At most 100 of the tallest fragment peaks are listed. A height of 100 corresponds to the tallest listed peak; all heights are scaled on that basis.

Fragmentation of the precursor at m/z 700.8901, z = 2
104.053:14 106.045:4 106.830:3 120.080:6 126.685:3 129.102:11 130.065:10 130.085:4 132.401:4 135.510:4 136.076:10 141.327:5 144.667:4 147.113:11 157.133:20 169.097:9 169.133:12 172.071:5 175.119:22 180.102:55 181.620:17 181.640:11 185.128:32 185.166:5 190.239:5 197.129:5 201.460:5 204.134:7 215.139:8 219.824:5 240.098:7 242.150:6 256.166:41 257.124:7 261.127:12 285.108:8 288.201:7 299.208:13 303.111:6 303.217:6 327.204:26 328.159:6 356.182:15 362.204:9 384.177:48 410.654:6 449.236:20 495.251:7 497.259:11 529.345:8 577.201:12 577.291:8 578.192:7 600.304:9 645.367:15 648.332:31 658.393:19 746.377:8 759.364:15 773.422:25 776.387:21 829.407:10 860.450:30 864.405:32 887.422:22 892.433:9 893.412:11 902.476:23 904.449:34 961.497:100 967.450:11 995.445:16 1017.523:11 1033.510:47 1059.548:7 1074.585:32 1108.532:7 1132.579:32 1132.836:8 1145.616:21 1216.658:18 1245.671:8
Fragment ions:
157.13,a2
175.12,y1
185.13,b2
256.17,b3
288.20,y2
299.21,a4
327.20,b4
529.35,y4
658.39,y5
773.42,y6
860.45,y7
961.50,y8
1074.59,y9
1145.62,y10
1216.66,y11
Possible identities:
- IAAAITSDEQLLR	99%
Molecular formula: C60H105N17O21 | Calculated mass: 1399.7671 Da | Error: -1.0 ppm | Share of listed intensity explained: 33% | Bond coverage: 10 of 12
Apparently also in the isolation window: LM[Oxidation]EYGNMLVMEQENVKR (3+), giving b2 261.13, y2 303.22, y5 645.37, y7 902.48, y8 1033.51, y9 1132.58, y10 1245.67

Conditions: Species sampled: Arabidopsis thaliana. Sample conditions: genotype: DCS3 overexpression (HA tag); treatment: immunoprecipitation bait DCS3 (HA tag). The enzyme used for digestion was trypsin. Instrument = Orbitrap Fusion; fragmentation = HCD.